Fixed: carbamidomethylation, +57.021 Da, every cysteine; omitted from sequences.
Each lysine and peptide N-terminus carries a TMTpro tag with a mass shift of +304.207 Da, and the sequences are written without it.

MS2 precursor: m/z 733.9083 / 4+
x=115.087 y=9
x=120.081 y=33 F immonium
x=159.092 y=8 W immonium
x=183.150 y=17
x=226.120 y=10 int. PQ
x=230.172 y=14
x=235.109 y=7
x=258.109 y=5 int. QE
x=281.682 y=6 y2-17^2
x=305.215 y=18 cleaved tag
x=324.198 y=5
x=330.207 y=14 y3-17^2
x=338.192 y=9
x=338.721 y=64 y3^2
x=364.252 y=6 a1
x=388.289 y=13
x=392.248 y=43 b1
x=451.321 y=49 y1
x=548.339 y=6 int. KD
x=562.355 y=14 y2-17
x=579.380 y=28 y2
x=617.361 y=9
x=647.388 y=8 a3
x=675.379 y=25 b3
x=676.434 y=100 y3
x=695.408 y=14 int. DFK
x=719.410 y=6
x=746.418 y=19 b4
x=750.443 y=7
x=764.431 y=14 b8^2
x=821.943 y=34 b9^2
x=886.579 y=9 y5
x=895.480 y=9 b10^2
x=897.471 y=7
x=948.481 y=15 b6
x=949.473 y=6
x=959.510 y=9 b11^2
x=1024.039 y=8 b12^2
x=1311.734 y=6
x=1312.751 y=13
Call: SPWASDFKDFQEPLPQK
Confidence: 0.99
Could also be: none
Modified residues: only the fixed ones
Elemental formula: C118[13C]21H209N25[15N]6O37
Calculated mass: 2931.5952 Da
Intensity explained: 82%
Bond coverage: 12 of 16
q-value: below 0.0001
Protein: Microtubule-associated protein 1A (Map1a, Q9QYR6)
Residues: 1720-1736
Precursor neutral mass: 2931.604 Da
Residues whose order the peaks leave open: P2-W3, S5-D6, F7-K8, P13-L14

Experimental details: The biological material was derived from Mus musculus. Experimental condition: material: medial prefrontal cortex. The peptides come from proteins digested with trypsin. The data come from Orbitrap Fusion Lumos.